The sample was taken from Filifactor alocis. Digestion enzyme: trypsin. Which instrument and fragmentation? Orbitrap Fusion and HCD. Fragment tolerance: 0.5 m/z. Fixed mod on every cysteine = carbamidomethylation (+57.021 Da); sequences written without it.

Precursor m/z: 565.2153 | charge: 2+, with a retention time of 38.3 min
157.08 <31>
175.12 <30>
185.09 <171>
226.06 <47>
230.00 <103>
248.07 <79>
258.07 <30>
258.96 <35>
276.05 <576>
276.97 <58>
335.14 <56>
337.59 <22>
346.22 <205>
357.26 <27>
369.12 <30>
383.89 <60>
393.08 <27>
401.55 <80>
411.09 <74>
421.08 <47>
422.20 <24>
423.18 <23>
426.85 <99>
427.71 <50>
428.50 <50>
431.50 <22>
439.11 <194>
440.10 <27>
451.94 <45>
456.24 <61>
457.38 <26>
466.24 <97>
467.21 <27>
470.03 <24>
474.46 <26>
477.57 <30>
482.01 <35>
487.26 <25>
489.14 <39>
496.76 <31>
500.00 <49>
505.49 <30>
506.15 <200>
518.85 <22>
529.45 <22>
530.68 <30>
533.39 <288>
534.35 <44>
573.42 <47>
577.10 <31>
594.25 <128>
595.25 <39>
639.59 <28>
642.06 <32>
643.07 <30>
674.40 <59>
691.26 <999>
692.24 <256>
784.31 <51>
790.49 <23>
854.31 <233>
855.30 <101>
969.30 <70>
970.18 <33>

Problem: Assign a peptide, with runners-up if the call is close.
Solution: CDYPQMCR (99%)

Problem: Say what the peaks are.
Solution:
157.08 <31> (y1-H2O)
175.12 <30> (y1)
185.09 <171> (unknown)
226.06 <47> (unknown)
230.00 <103> (unknown)
248.07 <79> (a2)
258.07 <30> (b2-H2O)
258.96 <35> (unknown)
276.05 <576> (b2)
276.97 <58> (unknown)
335.14 <56> (y2)
337.59 <22> (unknown)
346.22 <205> (y5²⁺)
357.26 <27> (unknown)
369.12 <30> (unknown)
383.89 <60> (unknown)
393.08 <27> (unknown)
401.55 <80> (unknown)
411.09 <74> (a3)
421.08 <47> (b3-H2O)
422.20 <24> (unknown)
423.18 <23> (unknown)
426.85 <99> (unknown)
427.71 <50> (unknown)
428.50 <50> (unknown)
431.50 <22> (unknown)
439.11 <194> (b3)
440.10 <27> (b3 13C)
451.94 <45> (unknown)
456.24 <61> (unknown)
457.38 <26> (unknown)
466.24 <97> (y3)
467.21 <27> (y3 13C)
470.03 <24> (unknown)
474.46 <26> (unknown)
477.57 <30> (unknown)
482.01 <35> (unknown)
487.26 <25> (unknown)
489.14 <39> (unknown)
496.76 <31> (unknown)
500.00 <49> (unknown)
505.49 <30> (unknown)
506.15 <200> (unknown)
518.85 <22> (unknown)
529.45 <22> (unknown)
530.68 <30> (unknown)
533.39 <288> (unknown)
534.35 <44> (unknown)
573.42 <47> (unknown)
577.10 <31> (unknown)
594.25 <128> (y4)
595.25 <39> (y4 13C)
639.59 <28> (unknown)
642.06 <32> (unknown)
643.07 <30> (unknown)
674.40 <59> (unknown)
691.26 <999> (y5)
692.24 <256> (y5 13C)
784.31 <51> (unknown)
790.49 <23> (unknown)
854.31 <233> (y6)
855.30 <101> (y6 13C)
969.30 <70> (y7)
970.18 <33> (y7 13C)

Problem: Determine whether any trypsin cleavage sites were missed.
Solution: No missed cleavages.

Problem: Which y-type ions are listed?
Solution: y1, y2, y3, y4, y5, y6 and y7.

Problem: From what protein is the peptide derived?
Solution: N-acetyl-gamma-glutamyl-phosphate reductase (argC, D6GTX7), residues 121 to 128.

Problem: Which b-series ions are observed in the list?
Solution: b2 and b3.